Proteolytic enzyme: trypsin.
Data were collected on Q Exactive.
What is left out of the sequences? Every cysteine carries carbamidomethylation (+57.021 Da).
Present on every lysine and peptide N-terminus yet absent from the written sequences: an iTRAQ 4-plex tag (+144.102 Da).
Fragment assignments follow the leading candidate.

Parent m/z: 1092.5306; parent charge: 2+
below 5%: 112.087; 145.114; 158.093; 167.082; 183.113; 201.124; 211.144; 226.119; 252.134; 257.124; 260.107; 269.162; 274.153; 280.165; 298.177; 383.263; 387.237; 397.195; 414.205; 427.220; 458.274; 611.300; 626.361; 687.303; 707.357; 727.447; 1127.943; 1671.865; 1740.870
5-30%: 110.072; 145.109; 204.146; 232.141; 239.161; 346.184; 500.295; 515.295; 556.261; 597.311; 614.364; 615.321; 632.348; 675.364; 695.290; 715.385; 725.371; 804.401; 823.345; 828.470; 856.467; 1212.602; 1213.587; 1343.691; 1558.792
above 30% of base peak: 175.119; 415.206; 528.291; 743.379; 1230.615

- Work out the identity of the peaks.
  112.087 (immonium R-17), 145.109 (whole tag), 158.093 (y1-17), 175.119 (y1), 183.113 (int. IS-18), 201.124 (int. IS), 204.146 (a1), 211.144 (int. IP), 232.141 (b1), 257.124 (int. QQ), 260.107 (int. MQ), 280.165 (int. IPS-18), 298.177 (int. IPS), 346.184 (b2), 415.206 (b3-98), 427.220 (int. PSLE), 528.291 (b4-98), 556.261 (int. PSLEE), 615.321 (b5-98), 675.364 (y5), 687.303 (int. PSLEEM), 695.290 (b5-18), 743.379 (b6-98), 804.401 (y6), 823.345 (b6-18), 856.467 (b7-98), 1212.602 (y10-18), 1213.587 (y10-17), 1230.615 (y10), 1343.691 (y11), 1558.792 (y13), 1671.865 (y14)

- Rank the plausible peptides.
  SNS[Phospho]ISQIPSLEEMQQLR [99%]